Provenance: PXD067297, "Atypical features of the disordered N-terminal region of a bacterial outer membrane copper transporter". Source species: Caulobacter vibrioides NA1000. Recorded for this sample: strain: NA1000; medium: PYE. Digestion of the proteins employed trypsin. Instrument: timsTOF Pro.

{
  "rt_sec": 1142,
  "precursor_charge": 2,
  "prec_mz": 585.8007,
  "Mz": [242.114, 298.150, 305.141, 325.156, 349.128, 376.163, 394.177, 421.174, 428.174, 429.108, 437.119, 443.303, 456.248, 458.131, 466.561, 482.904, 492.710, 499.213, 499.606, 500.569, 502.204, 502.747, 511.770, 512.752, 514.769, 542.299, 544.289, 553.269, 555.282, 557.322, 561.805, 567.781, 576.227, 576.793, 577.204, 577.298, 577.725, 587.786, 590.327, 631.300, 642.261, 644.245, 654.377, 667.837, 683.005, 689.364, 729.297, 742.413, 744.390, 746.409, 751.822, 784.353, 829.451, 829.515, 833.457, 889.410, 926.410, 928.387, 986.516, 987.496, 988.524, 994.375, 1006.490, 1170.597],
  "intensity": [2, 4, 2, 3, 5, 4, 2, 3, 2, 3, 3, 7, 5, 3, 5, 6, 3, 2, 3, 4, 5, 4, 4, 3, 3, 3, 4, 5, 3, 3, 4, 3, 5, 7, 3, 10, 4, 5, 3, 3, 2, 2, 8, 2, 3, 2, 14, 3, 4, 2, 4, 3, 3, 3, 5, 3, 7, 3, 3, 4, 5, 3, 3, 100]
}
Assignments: 557.32 y5+ | 654.38 y6+ +P | 986.52 y10+ | 242.11 b3+ +SPG | 729.30 b8+ | 456.25 y9-H2O++ | 325.16 b4-H2O+ | 499.21 b6-H2O+ | 1006.49 b11-H2O+ | 576.79 p-H2O++ | 577.30 p-NH3++ | 1170.60 p+
Best hit: SPGTSSPDPVVK, probability 55%
Observed mass: 1169.587 Da